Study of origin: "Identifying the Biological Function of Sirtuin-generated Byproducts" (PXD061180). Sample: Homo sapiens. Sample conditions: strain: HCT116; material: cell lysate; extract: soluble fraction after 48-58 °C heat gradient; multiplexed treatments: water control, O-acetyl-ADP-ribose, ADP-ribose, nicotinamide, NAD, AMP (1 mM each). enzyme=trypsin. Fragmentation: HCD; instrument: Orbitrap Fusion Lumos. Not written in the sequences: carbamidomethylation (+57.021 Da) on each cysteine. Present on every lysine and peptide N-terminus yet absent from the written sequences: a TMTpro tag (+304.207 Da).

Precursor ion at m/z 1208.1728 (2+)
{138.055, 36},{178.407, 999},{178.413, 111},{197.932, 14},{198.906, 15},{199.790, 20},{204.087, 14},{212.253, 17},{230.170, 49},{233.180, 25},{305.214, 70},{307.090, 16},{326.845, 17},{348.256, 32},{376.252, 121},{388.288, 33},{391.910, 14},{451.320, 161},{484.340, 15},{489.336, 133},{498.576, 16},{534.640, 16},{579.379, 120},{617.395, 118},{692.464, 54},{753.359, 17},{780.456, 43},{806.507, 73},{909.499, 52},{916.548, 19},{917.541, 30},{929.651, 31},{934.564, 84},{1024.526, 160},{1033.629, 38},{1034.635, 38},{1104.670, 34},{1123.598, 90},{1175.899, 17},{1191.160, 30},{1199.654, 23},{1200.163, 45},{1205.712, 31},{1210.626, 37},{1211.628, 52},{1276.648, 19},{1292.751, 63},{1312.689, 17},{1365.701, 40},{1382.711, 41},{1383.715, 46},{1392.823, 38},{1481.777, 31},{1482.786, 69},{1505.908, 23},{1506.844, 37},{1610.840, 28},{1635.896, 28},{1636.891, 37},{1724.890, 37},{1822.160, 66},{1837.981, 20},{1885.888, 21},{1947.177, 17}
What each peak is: 305.214 = intact tag; 348.256 = a(1); 376.252 = b(1); 451.320 = y(1); 489.336 = b(2); 579.379 = y(2); 617.395 = b(3); 692.464 = y(3); 780.456 = b(4); 806.507 = y(4); 909.499 = b(5); 917.541 = y(5)-NH3; 934.564 = y(5); 1024.526 = b(6); 1033.629 = y(6); 1034.635 = y(6) iso1; 1104.670 = y(7); 1123.598 = b(7); 1199.654 = p-NH3++; 1200.163 = p-NH3++ iso1; 1205.712 = y(8); 1210.626 = b(8); 1211.628 = b(8) iso1; 1292.751 = y(9); 1382.711 = b(10); 1383.715 = b(10) iso1; 1481.777 = b(11); 1506.844 = y(11); 1635.896 = y(12); 1636.891 = y(12) iso1
Likeliest peptide: ALQYEDVSTAVQNLQK (99%)
Monoisotopic mass: 2414.3302 Da
Precursor mass error: +0.3 ppm
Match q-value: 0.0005
Source protein: Vacuolar protein sorting-associated protein VTA1 homolog (VTA1, Q9NP79)
Location: 282-297
Protein's organism: Homo sapiens
Observed mass: 2414.331 Da